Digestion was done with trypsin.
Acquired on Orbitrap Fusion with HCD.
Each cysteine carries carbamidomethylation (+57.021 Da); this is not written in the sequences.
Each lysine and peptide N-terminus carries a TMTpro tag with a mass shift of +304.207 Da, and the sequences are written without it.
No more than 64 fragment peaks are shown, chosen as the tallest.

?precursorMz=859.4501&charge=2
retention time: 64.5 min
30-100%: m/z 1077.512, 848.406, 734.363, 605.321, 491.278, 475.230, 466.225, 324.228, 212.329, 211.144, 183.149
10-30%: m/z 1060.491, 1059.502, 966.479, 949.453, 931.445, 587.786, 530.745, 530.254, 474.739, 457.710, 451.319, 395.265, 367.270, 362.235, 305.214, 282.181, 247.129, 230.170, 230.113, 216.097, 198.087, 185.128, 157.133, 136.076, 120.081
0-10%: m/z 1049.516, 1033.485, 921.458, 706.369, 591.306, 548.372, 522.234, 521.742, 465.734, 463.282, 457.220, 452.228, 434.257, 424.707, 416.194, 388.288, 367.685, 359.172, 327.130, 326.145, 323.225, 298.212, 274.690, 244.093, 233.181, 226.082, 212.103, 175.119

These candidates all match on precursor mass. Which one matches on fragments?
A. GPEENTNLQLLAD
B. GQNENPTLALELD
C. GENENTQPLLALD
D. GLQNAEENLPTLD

GENENTQPLLALD, option C. Series b and y, matched ions: 1 for A, 2 for B, 8 for C and 2 for D.

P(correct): 0.99
Fragment assignments:
247.129	y2
298.212	internal LLA
305.214	cleaved tag
324.228	internal PLL
362.235	b1
395.265	internal PLLA
463.282	a2
491.278	b2
605.321	b3
706.369	a4
734.363	b4
848.406	b5
921.458	a6
931.445	b6-H2O
949.453	b6
1049.516	a7
1059.502	b7-H2O
1060.491	b7-NH3
1077.512	b7